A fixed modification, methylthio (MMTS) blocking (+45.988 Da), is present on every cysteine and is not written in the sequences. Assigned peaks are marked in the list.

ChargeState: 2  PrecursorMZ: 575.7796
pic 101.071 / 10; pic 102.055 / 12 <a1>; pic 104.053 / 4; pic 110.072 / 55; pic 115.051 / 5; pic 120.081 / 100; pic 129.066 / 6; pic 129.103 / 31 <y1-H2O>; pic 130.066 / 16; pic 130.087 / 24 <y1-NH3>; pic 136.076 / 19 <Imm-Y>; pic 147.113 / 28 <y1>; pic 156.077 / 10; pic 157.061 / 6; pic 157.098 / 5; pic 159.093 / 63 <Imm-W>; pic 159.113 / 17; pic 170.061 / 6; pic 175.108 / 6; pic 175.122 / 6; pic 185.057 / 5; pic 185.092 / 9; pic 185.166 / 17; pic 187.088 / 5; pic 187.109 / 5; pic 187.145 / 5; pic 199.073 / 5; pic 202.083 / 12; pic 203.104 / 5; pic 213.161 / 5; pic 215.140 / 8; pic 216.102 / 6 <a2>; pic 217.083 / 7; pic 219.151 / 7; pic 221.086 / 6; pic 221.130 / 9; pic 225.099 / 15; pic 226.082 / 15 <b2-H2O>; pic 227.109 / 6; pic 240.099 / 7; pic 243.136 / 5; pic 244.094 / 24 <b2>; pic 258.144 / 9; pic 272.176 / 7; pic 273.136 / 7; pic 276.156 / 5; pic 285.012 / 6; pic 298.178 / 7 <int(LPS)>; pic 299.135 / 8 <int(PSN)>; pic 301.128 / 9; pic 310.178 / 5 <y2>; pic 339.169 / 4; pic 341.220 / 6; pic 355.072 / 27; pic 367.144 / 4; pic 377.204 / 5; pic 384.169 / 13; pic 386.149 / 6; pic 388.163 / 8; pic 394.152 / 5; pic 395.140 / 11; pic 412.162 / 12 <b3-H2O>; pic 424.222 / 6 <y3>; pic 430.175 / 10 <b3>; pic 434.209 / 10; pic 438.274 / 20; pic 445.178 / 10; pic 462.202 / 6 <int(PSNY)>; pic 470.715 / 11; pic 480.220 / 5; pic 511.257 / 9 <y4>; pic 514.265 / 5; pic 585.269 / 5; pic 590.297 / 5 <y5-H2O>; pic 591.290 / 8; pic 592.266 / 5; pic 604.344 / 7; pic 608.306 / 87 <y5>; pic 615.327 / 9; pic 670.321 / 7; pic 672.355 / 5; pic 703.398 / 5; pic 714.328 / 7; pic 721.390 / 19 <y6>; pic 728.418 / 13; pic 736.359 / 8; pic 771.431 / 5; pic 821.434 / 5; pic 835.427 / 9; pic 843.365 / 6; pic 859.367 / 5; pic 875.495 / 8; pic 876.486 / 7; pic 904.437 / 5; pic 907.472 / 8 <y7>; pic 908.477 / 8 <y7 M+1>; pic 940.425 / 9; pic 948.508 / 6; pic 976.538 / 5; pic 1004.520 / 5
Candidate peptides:
  ENWLPSNYK, secure
Formula: C53H75N13O16 | Calculated mass: 1149.5455 Da | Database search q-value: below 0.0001 | Neutral mass: 1149.545 Da

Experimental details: Species of origin: Saccharomyces cerevisiae. Sample details: material: mitochondria; method: Orbitrap Exploris 480, DDA positive mode. Protein digestion was performed with trypsin.